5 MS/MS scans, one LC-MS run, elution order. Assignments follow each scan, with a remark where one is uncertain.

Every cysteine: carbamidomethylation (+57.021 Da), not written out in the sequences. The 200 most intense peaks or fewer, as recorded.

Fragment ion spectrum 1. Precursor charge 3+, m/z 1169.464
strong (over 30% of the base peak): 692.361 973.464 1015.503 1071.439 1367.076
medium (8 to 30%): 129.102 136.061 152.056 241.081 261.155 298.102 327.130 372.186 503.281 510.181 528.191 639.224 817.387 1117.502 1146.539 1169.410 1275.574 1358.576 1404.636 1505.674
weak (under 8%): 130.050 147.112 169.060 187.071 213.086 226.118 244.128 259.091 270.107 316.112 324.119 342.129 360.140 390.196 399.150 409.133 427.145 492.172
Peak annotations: 147.112 = y1, 261.155 = y2, 390.196 = y3, 503.281 = y4, 1015.503 = y9, 1146.539 = y10, 1275.574 = y11, 1404.636 = y12, 1505.674 = y13, 817.387 = y14++, 187.071 = b2, 316.112 = b3, 129.102 = y1-H2O, 244.128 = y2-NH3, 372.186 = y3-H2O, 169.060 = b2-H2O, 298.102 = b3-H2O, 427.145 = b4-H2O, 528.191 = b5-H2O, 327.130 = int. PND, 342.129 = int. EET-H2O, 360.140 = int. EET
Proposed sequence: EGEETEGS[+79.9663]EEDDKENDKTEEMPNDSVLENK 60% or EGEET[+79.9663]EGSEEDDKENDKTEEMPNDSVLENK 30%
The peaks do not settle the modification site.

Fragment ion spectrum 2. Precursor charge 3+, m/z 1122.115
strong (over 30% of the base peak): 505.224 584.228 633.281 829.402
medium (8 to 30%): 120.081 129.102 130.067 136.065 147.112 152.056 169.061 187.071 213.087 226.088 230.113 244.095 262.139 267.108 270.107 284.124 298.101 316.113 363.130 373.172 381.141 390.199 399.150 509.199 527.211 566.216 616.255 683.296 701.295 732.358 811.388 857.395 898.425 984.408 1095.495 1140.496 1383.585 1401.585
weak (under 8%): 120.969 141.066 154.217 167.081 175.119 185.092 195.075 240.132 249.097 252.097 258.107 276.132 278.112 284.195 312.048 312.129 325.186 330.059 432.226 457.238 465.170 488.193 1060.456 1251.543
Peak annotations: 147.112 = y1, 262.139 = y2, 390.199 = y3, 505.224 = y4, 633.281 = y5, 732.358 = y6, 829.402 = y7, 187.071 = b2, 316.113 = b3, 1401.585 = b13, 701.295 = b13++, 129.102 = y1-H2O, 373.172 = y3-NH3, 488.193 = y4-NH3, 616.255 = y5-NH3, 811.388 = y7-H2O, 898.425 = y8-H3PO4, 169.061 = b2-H2O, 298.101 = b3-H2O, 399.150 = b4-H2O, 527.211 = b5-H2O, 584.228 = b6-H2O, 683.296 = b7-H2O, 1383.585 = b13-H2O, 167.081 = int. SP-H2O, 185.092 = int. SP, 230.113 = int. TQ, 249.097 = int. EH-H2O, 267.108 = int. EH, 276.132 = int. FQ, 284.124 = int. PAD, 325.186 = int. PVQ, 120.081 = immonium F
Proposed sequence: EGETQGVAFEHESPADFQNS[+79.9663]QS[+79.9663]PVQDQDK 85%

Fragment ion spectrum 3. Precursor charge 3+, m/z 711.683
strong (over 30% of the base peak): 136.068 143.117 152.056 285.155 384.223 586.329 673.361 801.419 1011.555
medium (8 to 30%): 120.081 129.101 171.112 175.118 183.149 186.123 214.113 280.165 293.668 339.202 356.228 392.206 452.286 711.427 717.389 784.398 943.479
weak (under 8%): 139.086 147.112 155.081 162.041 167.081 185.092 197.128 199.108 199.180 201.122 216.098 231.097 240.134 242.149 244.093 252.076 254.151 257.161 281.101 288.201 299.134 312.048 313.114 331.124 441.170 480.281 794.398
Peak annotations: 175.118 = y1, 288.201 = y2, 586.329 = y5, 293.668 = y5++, 673.361 = y6, 801.419 = y7, 1011.555 = y9, 171.112 = b2, 285.155 = b3, 384.223 = b4, 784.398 = y7-NH3, 392.206 = y7-H2O++, 480.281 = b5-NH3, 143.117 = a2, 257.161 = a3, 356.228 = a4, 167.081 = int. SP-H2O, 185.092 = int. SP, 216.098 = int. QS, 242.149 = int. LQ, 244.093 = int. DQ, 299.134 = int. PSN, 313.114 = int. SDQ-H2O, 331.124 = int. SDQ, 339.202 = int. PLQ
Proposed sequence: GLNVIGASDQS[+79.9663]PLQSPSNLR 80% or GLNVIGAS[+79.9663]DQSPLQSPSNLR 10%
The peaks do not settle the modification site.

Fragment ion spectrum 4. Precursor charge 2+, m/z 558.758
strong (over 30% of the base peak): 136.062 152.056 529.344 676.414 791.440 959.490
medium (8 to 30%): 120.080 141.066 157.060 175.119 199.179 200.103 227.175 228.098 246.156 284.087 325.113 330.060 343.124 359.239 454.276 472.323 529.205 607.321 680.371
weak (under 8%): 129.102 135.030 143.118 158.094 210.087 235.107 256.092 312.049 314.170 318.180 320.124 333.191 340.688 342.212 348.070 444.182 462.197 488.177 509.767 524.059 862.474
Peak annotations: 175.119 = y1, 246.156 = y2, 359.239 = y3, 472.323 = y4, 529.344 = y5, 676.414 = y6, 791.440 = y7, 862.474 = y8, 158.094 = y1-NH3, 342.212 = y3-NH3, 157.060 = b2-H3PO4, 228.098 = b3-H3PO4, 343.124 = b4-H3PO4, 509.767 = p-H3PO4++, 199.179 = int. LL-CO, 227.175 = int. LL, 318.180 = int. FGL, 320.124 = int. DFG, 120.080 = immonium F
Proposed sequence: SS[+79.9663]ADFGLLAR 65% or S[+79.9663]SADFGLLAR 30%
The peaks do not settle the modification site.

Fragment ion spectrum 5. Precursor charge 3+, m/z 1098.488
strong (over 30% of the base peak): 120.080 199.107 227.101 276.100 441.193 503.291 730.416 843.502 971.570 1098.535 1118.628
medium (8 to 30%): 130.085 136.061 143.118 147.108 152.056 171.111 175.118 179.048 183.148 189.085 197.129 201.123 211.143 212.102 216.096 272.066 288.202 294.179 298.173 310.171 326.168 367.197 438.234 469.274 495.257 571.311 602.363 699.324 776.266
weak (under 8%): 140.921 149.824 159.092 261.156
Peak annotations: 175.118 = y1, 288.202 = y2, 503.291 = y4, 602.363 = y5, 730.416 = y6, 843.502 = y7, 971.570 = y8, 1118.628 = y9, 189.085 = b2, 183.148 = int. IP-CO, 199.107 = int. PE-CO, 211.143 = int. IP, 216.096 = int. NT, 227.101 = int. PE, 261.156 = int. LF, 326.168 = int. DIP, 441.193 = int. PEVD, 469.274 = int. QLQV, 120.080 = immonium F
Proposed sequence: TSDDGGDS[+79.9663]PEHDTDIPEVDLFQLQVNTLR 75% or TSDDGGDSPEHDT[+79.9663]DIPEVDLFQLQVNTLR 10%
The peaks do not settle the modification site.

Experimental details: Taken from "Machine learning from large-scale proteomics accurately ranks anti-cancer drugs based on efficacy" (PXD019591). Organism of origin: Homo sapiens. The peptides come from proteins digested with trypsin. Instrument = Q Exactive Plus.